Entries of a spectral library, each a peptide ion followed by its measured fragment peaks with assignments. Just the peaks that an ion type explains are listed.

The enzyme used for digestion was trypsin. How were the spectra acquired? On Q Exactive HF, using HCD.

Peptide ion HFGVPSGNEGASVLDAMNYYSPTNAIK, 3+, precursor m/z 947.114
1600.773 = 16 [y14] / 1538.729 = 19 [b16] / 1487.685 = 28 [y13]
1470.664 = 13 [y13-NH3] / 1467.693 = 18 [b15] / 1372.649 = 18 [y12]
1352.659 = 20 [b14] / 1301.618 = 29 [y11] / 1284.594 = 11 [y11-NH3]
1239.574 = 48 [b13] / 1221.564 = 20 [b13-H2O] / 1170.580 = 64 [y10]
1153.549 = 15 [y10-NH3] / 1140.506 = 46 [b12] / 1122.494 = 64 [b12-H2O]
1056.533 = 50 [y9] / 1053.473 = 45 [b11] / 982.439 = 21 [b10]
973.938 = 12 [b19++] / 925.416 = 28 [b9] / 893.473 = 100 [y8]
796.372 = 22 [b8] / 769.865 = 18 [b16++] / 734.349 = 11 [b15++]
730.410 = 98 [y7] / 643.378 = 90 [y6] / 626.351 = 11 [y6-NH3]
620.292 = 15 [b13++] / 611.286 = 39 [b13-H2O++] / 570.756 = 21 [b12++]
561.751 = 32 [b12-H2O++] / 527.243 = 21 [b11++] / 491.721 = 20 [b10++]
485.197 = 11 [int. PSGNE] / 463.213 = 13 [b9++] / 445.277 = 13 [y4]
441.226 = 100 [b4] / 415.220 = 11 [int. SVLD] / 413.229 = 20 [a4]
384.187 = 25 [int. PTNA] / 342.155 = 11 [b3] / 331.233 = 10 [y3]
304.165 = 19 [int. FGV] / 300.155 = 13 [int. LDA] / 285.133 = 22 [b2]
260.196 = 13 [y2] / 246.090 = 14 [int. MN] / 229.118 = 15 [int. LD]
187.108 = 11 [int. SV] / 159.112 = 11 [int. SV-CO] / 147.113 = 35 [y1]
136.075 = 45 [Imm-Y] / 130.086 = 20 [y1-NH3] / 129.102 = 23 [y1-H2O]
120.081 = 30 [Imm-F]
P(correct): 0.99

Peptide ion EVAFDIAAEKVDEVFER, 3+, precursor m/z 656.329
1520.762 = 3 [y13] / 1405.723 = 3 [y12] / 1292.646 = 25 [y11]
1221.609 = 28 [y10] / 1150.570 = 23 [y9] / 1021.527 = 29 [y8]
893.435 = 47 [y7] / 869.935 = 28 [y15++] / 834.413 = 18 [y14++]
794.366 = 43 [y6] / 760.882 = 34 [y13++] / 752.374 = 4 [y13-NH3++]
751.878 = 4 [y13-H2O++] / 728.366 = 5 [b7-H2O] / 703.367 = 22 [y12++]
679.339 = 20 [y5] / 646.826 = 36 [y11++] / 611.309 = 17 [y10++]
575.788 = 5 [y9++] / 566.789 = 4 [y9-H2O++] / 550.297 = 11 [y4]
544.236 = 7 [b5-H2O] / 511.268 = 13 [y8++] / 451.230 = 10 [y3]
447.221 = 7 [b4] / 429.211 = 5 [b4-H2O] / 419.231 = 5 [a4]
376.186 = 5 [int. FDI] / 371.194 = 6 [int. DIAA] / 334.139 = 40 [int. AFD]
304.163 = 4 [y2] / 300.155 = 17 [b3] / 282.144 = 12 [b3-H2O]
272.124 = 3 [int. AAE] / 263.102 = 15 [int. FD] / 258.144 = 3 [int. EK]
256.165 = 3 [int. IAA] / 240.134 = 9 [int. EK-H2O] / 235.108 = 3 [int. FD-CO]
229.118 = 32 [b2] / 219.112 = 10 [int. AF] / 211.108 = 10 [b2-H2O]
201.123 = 100 [a2] / 201.085 = 3 [int. AE] / 191.118 = 16 [int. AF-CO]
185.128 = 4 [int. IA] / 175.119 = 14 [y1] / 143.081 = 5 [int. AA]
120.081 = 71 [Imm-F]
P(correct): 0.99